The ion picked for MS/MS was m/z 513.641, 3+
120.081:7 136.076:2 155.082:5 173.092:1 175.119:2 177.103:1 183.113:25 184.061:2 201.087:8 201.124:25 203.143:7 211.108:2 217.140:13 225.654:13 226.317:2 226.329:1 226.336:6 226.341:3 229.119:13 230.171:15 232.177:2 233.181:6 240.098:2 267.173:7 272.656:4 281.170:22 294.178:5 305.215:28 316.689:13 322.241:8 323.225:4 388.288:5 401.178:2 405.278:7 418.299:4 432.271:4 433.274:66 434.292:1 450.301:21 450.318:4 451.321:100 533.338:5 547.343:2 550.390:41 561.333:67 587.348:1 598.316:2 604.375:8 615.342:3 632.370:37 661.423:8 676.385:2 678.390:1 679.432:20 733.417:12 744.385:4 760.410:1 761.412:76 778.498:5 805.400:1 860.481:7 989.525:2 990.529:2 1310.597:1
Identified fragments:
internal AE-CO	173.092
internal AE	201.087
internal EV-CO	201.124
internal EV-H2O	211.108
internal EV	229.119
cleaved tag	305.215
a1	405.278
b1	433.274
y1-NH3	434.292
y1	451.321
a2	533.338
y2	550.390
b2	561.333
a3	604.375
b3-NH3	615.342
b3	632.370
y3-H2O	661.423
y3	679.432
a4	733.417
b4-NH3	744.385
b4	761.412
y4	778.498
b5	860.481
b6	989.525
b6 isotope	990.529
Best match: (+304.21)-QQAEVEVK(+304.21) [99%]
PTMs: a TMTpro tag on the N-terminus and a TMTpro tag on K8; Chemical formula: C55[13C]14H117N13[15N]4O21; Calculated monoisotopic mass: 1537.8961 Da; Share of listed intensity explained: 70%; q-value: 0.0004; Neutral mass: 1537.901 Da

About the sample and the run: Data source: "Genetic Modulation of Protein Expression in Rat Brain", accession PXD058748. The sample is from Rattus norvegicus. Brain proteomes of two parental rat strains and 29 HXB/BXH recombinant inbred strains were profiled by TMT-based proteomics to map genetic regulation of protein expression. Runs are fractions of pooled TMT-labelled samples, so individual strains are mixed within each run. The peptides come from proteins digested with trypsin. Spectra were recorded on Orbitrap Fusion using HCD fragmentation.